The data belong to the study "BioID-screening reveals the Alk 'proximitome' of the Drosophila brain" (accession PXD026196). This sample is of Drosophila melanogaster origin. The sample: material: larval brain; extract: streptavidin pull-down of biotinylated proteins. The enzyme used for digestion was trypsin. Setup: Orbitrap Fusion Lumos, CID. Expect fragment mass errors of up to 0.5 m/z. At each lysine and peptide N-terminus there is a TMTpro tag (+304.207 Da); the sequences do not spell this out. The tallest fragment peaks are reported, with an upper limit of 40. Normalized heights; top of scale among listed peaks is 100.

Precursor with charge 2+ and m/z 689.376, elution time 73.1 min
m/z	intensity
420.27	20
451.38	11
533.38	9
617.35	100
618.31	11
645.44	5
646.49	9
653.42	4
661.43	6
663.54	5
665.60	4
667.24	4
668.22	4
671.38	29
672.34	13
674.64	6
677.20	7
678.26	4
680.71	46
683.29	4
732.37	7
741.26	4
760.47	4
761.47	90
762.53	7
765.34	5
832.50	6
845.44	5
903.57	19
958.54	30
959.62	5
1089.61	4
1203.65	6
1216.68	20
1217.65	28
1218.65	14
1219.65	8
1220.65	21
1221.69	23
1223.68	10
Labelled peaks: 617.35 = y5, 732.37 = y6, 845.44 = y7, 958.54 = y8, 420.27 = b1, 533.38 = b2, 646.49 = b3, 761.47 = b4, 832.50 = b5, 903.57 = b6, 1089.61 = b7, 1203.65 = b8, 680.71 = p-H2O++, 618.31 = y5 isotope, 762.53 = b4 isotope, 959.62 = y8 isotope
Peptide candidates:
* DLIDAAWNR, secure, 99%
Mods: only the fixed ones
Molecular formula: C55[13C]7H97N15[15N]2O18
Calculated monoisotopic mass: 1376.7373 Da
Explained intensity: 61%
Measured neutral mass: 1376.737 Da